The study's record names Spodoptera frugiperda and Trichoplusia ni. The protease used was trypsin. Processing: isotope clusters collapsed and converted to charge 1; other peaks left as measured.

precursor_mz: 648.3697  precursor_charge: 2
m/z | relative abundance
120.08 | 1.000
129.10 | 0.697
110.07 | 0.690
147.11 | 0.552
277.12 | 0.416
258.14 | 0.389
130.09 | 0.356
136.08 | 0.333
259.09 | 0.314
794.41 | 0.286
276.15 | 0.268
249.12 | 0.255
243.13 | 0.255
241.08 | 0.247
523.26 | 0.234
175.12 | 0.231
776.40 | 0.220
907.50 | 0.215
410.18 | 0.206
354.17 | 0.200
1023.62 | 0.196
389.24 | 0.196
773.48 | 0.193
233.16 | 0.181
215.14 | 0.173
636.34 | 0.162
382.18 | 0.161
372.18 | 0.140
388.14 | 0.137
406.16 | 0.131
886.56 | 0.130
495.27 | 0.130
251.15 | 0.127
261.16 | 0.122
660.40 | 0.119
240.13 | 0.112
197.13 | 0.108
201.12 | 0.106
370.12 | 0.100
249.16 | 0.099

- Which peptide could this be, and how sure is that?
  {"SGQHLLSAILEK": "99%"}

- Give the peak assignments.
    147.11 y1
  276.15 y2
  389.24 y3
  660.40 y6
  773.48 y7
  886.56 y8
  1023.62 y9
  410.18 b4
  523.26 b5
  636.34 b6
  794.41 b8
  907.50 b9
  129.10 y1-H2O
  130.09 y1-NH3
  258.14 y2-H2O
  776.40 b8-H2O
  382.18 a4
  495.27 a5
  201.12 int. LS
  215.14 int. LE-CO
  243.13 int. LE
  251.15 int. HL
  110.07 imm(H)

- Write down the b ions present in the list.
  b4, b5, b6, b8 and b9.

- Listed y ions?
  y1, y2, y3, y6, y7, y8 and y9.

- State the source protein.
  Alanine--glyoxylate aminotransferase 2, mitochondrial (LOC118272558, A0A9R0D922, Spodoptera frugiperda), residues 561 to 572 (shared; other genes: 2).